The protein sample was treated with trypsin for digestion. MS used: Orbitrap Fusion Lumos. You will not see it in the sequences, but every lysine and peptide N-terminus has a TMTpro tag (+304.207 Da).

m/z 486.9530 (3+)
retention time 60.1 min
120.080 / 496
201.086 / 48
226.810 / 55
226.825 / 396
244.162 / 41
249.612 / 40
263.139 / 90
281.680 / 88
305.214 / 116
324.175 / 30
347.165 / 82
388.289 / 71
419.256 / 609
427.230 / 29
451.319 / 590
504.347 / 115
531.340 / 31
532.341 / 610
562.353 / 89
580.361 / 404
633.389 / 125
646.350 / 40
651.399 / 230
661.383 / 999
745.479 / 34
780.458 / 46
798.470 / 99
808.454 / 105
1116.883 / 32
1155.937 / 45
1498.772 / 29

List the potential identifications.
{"NIEFAEK": "high, 98%"}

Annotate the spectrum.
120.080 (imm(F)), 201.086 (internal AE), 281.680 (y2-H2O++), 305.214 (intact tag), 419.256 (b1), 451.319 (y1), 504.347 (a2), 532.341 (b2), 562.353 (y2-H2O), 580.361 (y2), 633.389 (a3), 651.399 (y3), 661.383 (b3), 780.458 (y4-H2O), 798.470 (y4), 808.454 (b4)

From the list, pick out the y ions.
y1, y2, y3 and y4.

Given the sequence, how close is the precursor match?
Expected m/z 486.9531; deviation -0.2 ppm.